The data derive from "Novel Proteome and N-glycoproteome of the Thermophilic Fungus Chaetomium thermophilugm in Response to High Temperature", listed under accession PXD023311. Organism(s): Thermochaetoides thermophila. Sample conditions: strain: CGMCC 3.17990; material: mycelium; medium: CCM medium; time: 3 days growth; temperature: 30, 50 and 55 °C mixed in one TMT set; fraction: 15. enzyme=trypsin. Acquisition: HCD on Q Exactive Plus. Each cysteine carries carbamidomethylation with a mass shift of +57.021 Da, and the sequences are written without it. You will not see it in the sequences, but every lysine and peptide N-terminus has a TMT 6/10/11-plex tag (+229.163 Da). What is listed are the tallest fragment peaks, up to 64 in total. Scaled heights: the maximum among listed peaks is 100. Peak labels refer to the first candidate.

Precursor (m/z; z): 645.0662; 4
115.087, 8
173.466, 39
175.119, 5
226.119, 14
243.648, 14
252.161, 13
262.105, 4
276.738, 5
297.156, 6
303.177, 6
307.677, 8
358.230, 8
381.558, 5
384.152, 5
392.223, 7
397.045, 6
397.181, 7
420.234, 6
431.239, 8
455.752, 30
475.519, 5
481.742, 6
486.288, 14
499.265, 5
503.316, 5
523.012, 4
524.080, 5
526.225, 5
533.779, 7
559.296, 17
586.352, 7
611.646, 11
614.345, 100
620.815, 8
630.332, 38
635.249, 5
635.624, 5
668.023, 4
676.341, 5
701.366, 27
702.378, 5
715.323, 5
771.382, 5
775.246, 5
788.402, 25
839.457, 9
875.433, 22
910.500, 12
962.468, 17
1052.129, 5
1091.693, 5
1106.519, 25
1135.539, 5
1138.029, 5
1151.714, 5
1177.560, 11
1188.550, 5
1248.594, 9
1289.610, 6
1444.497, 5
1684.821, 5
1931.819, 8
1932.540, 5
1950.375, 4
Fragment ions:
175.119: y(1)
303.177: y(2)
431.239: y(3)
559.296: y(4)
630.332: y(5)
701.366: y(6)
788.402: y(7)
875.433: y(8)
962.468: y(9)
481.742: y(9)++
1106.519: y(11)
1177.560: y(12)
1248.594: y(13)
358.230: b(1)
486.288: b(2)
614.345: b(3)
839.457: b(5)
910.500: b(6)
771.382: y(7)-NH3
1684.821: b(16)-H2O
586.352: a(3)
226.119: internal-QP
262.105: internal-SSS
297.156: internal-PQA
Best match: QQQPQASSSSAAAGSSSSAAQQQR
Reliability: 0.99
Modified residues: only the fixed ones; Molecular formula: C98[13C]4H170N35[15N]O42; Calculated mass: 2576.2378 Da; Precursor error: -0.8 ppm; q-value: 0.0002; From protein: Class E vacuolar protein-sorting machinery protein HSE1 (CTHT_0042300, G0SAH4); Residues: 186-209; Neutral mass: 2576.236 Da; Stretches of unproven order: P4-Q5, S7-A11, G14-S15